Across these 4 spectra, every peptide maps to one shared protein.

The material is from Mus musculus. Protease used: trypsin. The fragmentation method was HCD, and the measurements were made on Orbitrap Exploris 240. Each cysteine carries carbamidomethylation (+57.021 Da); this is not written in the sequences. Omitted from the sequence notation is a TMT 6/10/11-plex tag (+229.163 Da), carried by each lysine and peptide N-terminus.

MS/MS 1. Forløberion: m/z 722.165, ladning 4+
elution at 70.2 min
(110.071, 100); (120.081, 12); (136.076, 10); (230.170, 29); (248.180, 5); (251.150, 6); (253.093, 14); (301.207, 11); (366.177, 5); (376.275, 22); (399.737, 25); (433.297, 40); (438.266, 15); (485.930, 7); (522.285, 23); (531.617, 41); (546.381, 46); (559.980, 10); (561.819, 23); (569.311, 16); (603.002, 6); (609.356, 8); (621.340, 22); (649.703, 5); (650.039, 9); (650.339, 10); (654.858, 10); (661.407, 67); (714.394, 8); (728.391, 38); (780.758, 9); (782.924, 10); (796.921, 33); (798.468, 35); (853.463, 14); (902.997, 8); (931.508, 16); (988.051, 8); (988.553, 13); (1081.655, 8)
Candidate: AHPDKDWFHLVGLLHDLGK, 99%
Ion assignments:
(110.071, 100) "immonium H"; (120.081, 12) "immonium F"; (136.076, 10) "n/a"; (230.170, 29) "whole tag"; (248.180, 5) "n/a"; (251.150, 6) "internal HL"; (253.093, 14) "internal HD"; (301.207, 11) "b1"; (366.177, 5) "internal LHD"; (376.275, 22) "y1"; (399.737, 25) "y5^2+"; (433.297, 40) "y2"; (438.266, 15) "b2"; (485.930, 7) "b8^3+"; (522.285, 23) "n/a"; (531.617, 41) "b9^3+"; (546.381, 46) "y3"; (559.980, 10) "n/a"; (561.819, 23) "b6^2+"; (569.311, 16) "b10^3+"; (603.002, 6) "n/a"; (609.356, 8) "n/a"; (621.340, 22) "b12^3+"; (649.703, 5) "n/a"; (650.039, 9) "n/a"; (650.339, 10) "b4"; (654.858, 10) "b7^2+"; (661.407, 67) "y4"; (714.394, 8) "n/a"; (728.391, 38) "b8^2+"; (780.758, 9) "b16^3+"; (782.924, 10) "n/a"; (796.921, 33) "b9^2+"; (798.468, 35) "y5"; (853.463, 14) "b10^2+"; (902.997, 8) "b11^2+"; (931.508, 16) "b12^2+"; (988.051, 8) "b13^2+"; (988.553, 13) "b13^2+ M+1"; (1081.655, 8) "y8"

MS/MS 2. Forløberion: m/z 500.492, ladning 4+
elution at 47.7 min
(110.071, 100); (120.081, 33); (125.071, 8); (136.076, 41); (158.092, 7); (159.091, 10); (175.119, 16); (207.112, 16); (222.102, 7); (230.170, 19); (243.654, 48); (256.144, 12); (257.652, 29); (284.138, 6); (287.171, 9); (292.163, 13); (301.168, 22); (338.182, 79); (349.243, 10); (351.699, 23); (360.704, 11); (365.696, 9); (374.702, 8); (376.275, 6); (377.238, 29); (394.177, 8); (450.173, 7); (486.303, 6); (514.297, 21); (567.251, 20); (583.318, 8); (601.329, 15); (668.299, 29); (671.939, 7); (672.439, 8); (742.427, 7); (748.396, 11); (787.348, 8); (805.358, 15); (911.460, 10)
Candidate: FHSFYPWHTGGDYR, 99%
Ion assignments:
(110.071, 100) "immonium H"; (120.081, 33) "immonium F"; (125.071, 8) "n/a"; (136.076, 41) "immonium Y"; (158.092, 7) "y1-NH3"; (159.091, 10) "immonium W"; (175.119, 16) "y1"; (207.112, 16) "n/a"; (222.102, 7) "n/a"; (230.170, 19) "whole tag"; (243.654, 48) "n/a"; (256.144, 12) "internal PW-CO"; (257.652, 29) "b2^2+"; (284.138, 6) "internal PW"; (287.171, 9) "n/a"; (292.163, 13) "b3-H2O^2+"; (301.168, 22) "b3^2+"; (338.182, 79) "y2"; (349.243, 10) "a1"; (351.699, 23) "n/a"; (360.704, 11) "n/a"; (365.696, 9) "b4-H2O^2+"; (374.702, 8) "b4^2+"; (376.275, 6) "n/a"; (377.238, 29) "b1"; (394.177, 8) "y7-H2O^2+"; (450.173, 7) "n/a"; (486.303, 6) "a2"; (514.297, 21) "b2"; (567.251, 20) "y5"; (583.318, 8) "b3-H2O"; (601.329, 15) "b3"; (668.299, 29) "y6"; (671.939, 7) "n/a"; (672.439, 8) "n/a"; (742.427, 7) "n/a"; (748.396, 11) "b4"; (787.348, 8) "y7-H2O"; (805.358, 15) "y7"; (911.460, 10) "b5"

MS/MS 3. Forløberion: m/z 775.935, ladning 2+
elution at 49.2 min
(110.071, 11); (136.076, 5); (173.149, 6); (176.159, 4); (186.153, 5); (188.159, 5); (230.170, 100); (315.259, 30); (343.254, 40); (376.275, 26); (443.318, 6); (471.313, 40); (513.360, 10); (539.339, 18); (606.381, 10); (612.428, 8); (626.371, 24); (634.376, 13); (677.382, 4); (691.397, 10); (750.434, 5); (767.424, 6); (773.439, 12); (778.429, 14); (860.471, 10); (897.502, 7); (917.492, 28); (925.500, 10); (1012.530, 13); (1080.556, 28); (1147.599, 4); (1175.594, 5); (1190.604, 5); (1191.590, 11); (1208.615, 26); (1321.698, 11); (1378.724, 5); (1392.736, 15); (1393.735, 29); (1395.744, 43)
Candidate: IQYGSFSYK, 99%
Ion assignments:
(110.071, 11) "n/a"; (136.076, 5) "immonium Y"; (173.149, 6) "n/a"; (176.159, 4) "n/a"; (186.153, 5) "n/a"; (188.159, 5) "n/a"; (230.170, 100) "whole tag"; (315.259, 30) "a1"; (343.254, 40) "b1"; (376.275, 26) "y1"; (443.318, 6) "a2"; (471.313, 40) "b2"; (513.360, 10) "n/a"; (539.339, 18) "y2"; (606.381, 10) "a3"; (612.428, 8) "n/a"; (626.371, 24) "y3"; (634.376, 13) "b3"; (677.382, 4) "n/a"; (691.397, 10) "b4"; (750.434, 5) "a5"; (767.424, 6) "precursor-NH3^2+"; (773.439, 12) "y4"; (778.429, 14) "b5"; (860.471, 10) "y5"; (897.502, 7) "a6"; (917.492, 28) "y6"; (925.500, 10) "b6"; (1012.530, 13) "b7"; (1080.556, 28) "y7"; (1147.599, 4) "a8"; (1175.594, 5) "b8"; (1190.604, 5) "y8-H2O"; (1191.590, 11) "y8-NH3"; (1208.615, 26) "y8"; (1321.698, 11) "n/a"; (1378.724, 5) "n/a"; (1392.736, 15) "n/a"; (1393.735, 29) "n/a"; (1395.744, 43) "n/a"

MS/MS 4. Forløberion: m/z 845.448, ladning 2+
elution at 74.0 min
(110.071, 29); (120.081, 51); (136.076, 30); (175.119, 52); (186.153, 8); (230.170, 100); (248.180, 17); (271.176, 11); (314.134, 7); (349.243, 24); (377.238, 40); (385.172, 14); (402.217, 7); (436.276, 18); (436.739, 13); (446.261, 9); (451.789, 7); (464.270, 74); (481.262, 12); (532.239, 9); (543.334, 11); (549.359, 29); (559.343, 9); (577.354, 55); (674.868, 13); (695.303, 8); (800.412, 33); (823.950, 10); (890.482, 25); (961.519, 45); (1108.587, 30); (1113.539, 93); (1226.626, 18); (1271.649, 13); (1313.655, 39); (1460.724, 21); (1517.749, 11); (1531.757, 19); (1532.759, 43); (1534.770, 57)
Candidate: FSLPSEAFYMIR, 99%
Ion assignments:
(110.071, 29) "n/a"; (120.081, 51) "immonium F"; (136.076, 30) "immonium Y"; (175.119, 52) "y1"; (186.153, 8) "n/a"; (230.170, 100) "whole tag"; (248.180, 17) "n/a"; (271.176, 11) "y2-NH3"; (314.134, 7) "internal PSE"; (349.243, 24) "a1"; (377.238, 40) "b1"; (385.172, 14) "internal PSEA"; (402.217, 7) "y3-NH3"; (436.276, 18) "a2"; (436.739, 13) "n/a"; (446.261, 9) "b2-H2O"; (451.789, 7) "n/a"; (464.270, 74) "b2"; (481.262, 12) "n/a"; (532.239, 9) "internal PSEAF"; (543.334, 11) "n/a"; (549.359, 29) "a3"; (559.343, 9) "b3-H2O"; (577.354, 55) "b3"; (674.868, 13) "n/a"; (695.303, 8) "internal PSEAFY"; (800.412, 33) "y6"; (823.950, 10) "n/a"; (890.482, 25) "b6"; (961.519, 45) "b7"; (1108.587, 30) "b8"; (1113.539, 93) "y9"; (1226.626, 18) "y10"; (1271.649, 13) "b9"; (1313.655, 39) "y11"; (1460.724, 21) "n/a"; (1517.749, 11) "n/a"; (1531.757, 19) "n/a"; (1532.759, 43) "n/a"; (1534.770, 57) "n/a"

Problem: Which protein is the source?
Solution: Inositol oxygenase (Miox, Q9QXN5).

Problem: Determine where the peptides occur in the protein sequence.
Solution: IQYGSFSYK (61-69), AHPDKDWFHLVGLLHDLGK (109-127), FSLPSEAFYMIR (207-218), FHSFYPWHTGGDYR (219-232).

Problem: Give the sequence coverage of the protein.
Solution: 54 of 285 residues covered (19%).